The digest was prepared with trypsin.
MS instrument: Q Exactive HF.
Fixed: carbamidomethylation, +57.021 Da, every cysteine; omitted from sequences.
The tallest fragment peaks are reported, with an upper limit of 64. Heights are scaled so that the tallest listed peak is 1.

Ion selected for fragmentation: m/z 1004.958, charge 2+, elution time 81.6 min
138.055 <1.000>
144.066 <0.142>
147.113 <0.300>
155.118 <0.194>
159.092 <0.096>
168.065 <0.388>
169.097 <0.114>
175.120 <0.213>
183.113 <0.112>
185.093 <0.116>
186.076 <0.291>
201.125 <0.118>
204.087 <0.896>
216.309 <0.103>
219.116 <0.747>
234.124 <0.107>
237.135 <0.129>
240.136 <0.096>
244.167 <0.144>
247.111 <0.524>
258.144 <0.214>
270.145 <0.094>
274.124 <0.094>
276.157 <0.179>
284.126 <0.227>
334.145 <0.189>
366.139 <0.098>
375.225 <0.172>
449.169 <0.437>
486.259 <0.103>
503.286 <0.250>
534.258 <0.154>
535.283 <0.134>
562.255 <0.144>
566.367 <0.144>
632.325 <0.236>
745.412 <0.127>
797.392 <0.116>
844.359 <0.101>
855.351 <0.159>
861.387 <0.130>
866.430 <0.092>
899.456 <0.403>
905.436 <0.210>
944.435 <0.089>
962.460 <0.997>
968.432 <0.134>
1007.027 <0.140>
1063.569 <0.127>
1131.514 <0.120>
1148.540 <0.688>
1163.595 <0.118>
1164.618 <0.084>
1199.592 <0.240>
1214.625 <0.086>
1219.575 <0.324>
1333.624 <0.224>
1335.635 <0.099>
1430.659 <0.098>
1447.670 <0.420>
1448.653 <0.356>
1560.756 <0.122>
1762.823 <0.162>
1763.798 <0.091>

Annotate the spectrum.
147.113 y1+
276.157 y2+
375.225 y3+
503.286 y4+
632.325 y5+
745.412 y6+
905.436 y7+
962.460 y8+
1148.540 y9+
1219.575 y10+
1333.624 y11+
1447.670 y12+
1560.756 y13+
1762.823 y15+
247.111 b2+
334.145 b3+
449.169 b4+
562.255 b5+
861.387 b8+
258.144 y2-H2O+
486.259 y4-NH3+
944.435 y8-H2O+
1131.514 y9-NH3+
1430.659 y12-NH3+
183.113 b2-CH4SO+
270.145 b3-CH4SO+
844.359 b8-NH3+
219.116 a2+
534.258 a5+
274.124 CL internal
159.092 imm. W

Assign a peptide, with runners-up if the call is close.
M(+15.99)VSDINNAWGCLEQVEK
Probability correct: 99%

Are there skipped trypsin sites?
None were missed.